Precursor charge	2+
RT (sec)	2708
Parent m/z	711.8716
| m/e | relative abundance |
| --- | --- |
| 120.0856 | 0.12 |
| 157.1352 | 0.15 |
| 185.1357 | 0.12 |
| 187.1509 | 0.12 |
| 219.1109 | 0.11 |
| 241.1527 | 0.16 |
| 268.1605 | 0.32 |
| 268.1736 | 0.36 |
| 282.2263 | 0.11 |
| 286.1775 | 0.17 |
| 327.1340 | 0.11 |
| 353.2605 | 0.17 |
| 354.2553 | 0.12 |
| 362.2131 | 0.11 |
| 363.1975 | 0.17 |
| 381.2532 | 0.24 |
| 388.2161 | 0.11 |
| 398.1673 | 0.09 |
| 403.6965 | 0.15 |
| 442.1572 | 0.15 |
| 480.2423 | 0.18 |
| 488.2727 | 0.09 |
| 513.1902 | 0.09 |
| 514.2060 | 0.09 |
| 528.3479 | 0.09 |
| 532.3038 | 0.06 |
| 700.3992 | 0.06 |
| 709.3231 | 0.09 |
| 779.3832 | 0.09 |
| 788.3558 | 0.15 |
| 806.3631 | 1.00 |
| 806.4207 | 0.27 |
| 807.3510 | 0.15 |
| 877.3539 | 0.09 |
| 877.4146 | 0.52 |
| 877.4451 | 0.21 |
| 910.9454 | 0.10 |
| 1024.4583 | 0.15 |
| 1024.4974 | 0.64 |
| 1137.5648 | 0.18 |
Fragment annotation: 480.2423 is y4+; 709.3231 is y6+; 806.3631 is y7+; 403.6965 is y7++; 877.4146 is y8+; 1024.4583 is y9+; 1137.5648 is y10+; 185.1357 is b2+; 286.1775 is b3+; 788.3558 is y7-H2O+; 268.1605 is b3-H2O+; 381.2532 is b4-H2O+; 157.1352 is a2+; 219.1109 is int FA; 327.1340 is int PND; 362.2131 is int TLF; 398.1673 is int APND; 442.1572 is int PNDD; 513.1902 is int PNDDA
Interpretation: ALTLFAPNDDAFK (0.99)
Formula: C66H99N15O20 | Share of listed intensity explained: 55% | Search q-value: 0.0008

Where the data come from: Organisms in this study: Arabidopsis thaliana and Zea mays. Digestion protease: trypsin. Instrument for these spectra: TripleTOF 5600.